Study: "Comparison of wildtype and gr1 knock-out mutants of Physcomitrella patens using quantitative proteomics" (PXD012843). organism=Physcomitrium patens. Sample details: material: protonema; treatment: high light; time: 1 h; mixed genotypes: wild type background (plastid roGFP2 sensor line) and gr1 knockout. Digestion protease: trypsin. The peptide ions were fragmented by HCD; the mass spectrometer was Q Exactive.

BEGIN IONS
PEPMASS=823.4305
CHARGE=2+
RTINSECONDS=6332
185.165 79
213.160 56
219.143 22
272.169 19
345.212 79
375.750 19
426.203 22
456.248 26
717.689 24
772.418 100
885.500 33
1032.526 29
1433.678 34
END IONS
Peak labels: 345.212 y3+ +PTK, 772.418 y7+, 885.500 y8+ +I, 1032.526 y9+ +M(ox), 1433.678 y13+, 213.160 b2+ +IV, 456.248 y4-H2O+, 185.165 a2+
Best hit: IVSAENM(ox)IGLQEPTK (0.90)
Chemical formula: C70H120N18O25S | Precursor error: +4.4 ppm | Matched intensity: 81% | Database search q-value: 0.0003 | Source protein: Vesicle-fusing ATPase (LOC112278922, A0A2K1L298) | Protein positions: 559-573 | Stretches of unproven order: I1-V2, S3-N6, G9-E12, P13-K15